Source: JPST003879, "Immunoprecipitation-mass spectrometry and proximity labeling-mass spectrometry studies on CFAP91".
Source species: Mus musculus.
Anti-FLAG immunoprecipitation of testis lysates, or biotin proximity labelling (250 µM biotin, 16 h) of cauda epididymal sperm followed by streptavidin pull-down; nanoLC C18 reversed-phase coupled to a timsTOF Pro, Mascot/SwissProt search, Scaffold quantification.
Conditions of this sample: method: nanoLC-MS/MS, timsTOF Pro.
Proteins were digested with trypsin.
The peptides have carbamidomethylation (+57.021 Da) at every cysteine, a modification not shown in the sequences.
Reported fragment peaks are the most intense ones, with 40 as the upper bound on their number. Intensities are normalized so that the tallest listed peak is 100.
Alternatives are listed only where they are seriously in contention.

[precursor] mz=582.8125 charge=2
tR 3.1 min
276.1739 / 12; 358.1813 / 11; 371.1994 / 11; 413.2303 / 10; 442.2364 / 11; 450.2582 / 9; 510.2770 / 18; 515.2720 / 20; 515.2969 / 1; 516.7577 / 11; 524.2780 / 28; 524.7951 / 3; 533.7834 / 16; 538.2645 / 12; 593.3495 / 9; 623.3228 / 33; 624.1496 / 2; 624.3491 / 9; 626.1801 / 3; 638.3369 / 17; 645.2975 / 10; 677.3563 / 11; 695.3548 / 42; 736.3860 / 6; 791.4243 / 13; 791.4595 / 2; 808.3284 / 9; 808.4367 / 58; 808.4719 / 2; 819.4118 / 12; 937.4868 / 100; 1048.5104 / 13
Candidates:
- VQELANPHTR [near certain]
Mods: none
Formula: C49H81N17O16
Theoretical neutral mass: 1163.6047 Da
Error: +4.9 ppm
Explained intensity: 56%
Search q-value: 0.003
Observed mass: 1163.610 Da
Stretches of unproven order: V1-Q2, A5-N6, H8-R10
Fragment matches:
276.1739 / 12 (unknown); 358.1813 / 11 (unknown); 371.1994 / 11 (unknown); 413.2303 / 10 (y3); 442.2364 / 11 (unknown); 450.2582 / 9 (unknown); 510.2770 / 18 (y4); 515.2720 / 20 (unknown); 515.2969 / 1 (unknown); 516.7577 / 11 (unknown); 524.2780 / 28 (b5-NH3); 524.7951 / 3 (unknown); 533.7834 / 16 (unknown); 538.2645 / 12 (unknown); 593.3495 / 9 (unknown); 623.3228 / 33 (unknown); 624.1496 / 2 (unknown); 624.3491 / 9 (unknown); 626.1801 / 3 (unknown); 638.3369 / 17 (unknown); 645.2975 / 10 (unknown); 677.3563 / 11 (y6-H2O); 695.3548 / 42 (y6); 736.3860 / 6 (unknown); 791.4243 / 13 (y7-NH3); 791.4595 / 2 (unknown); 808.3284 / 9 (unknown); 808.4367 / 58 (y7); 808.4719 / 2 (unknown); 819.4118 / 12 (unknown); 937.4868 / 100 (y8); 1048.5104 / 13 (y9-NH3)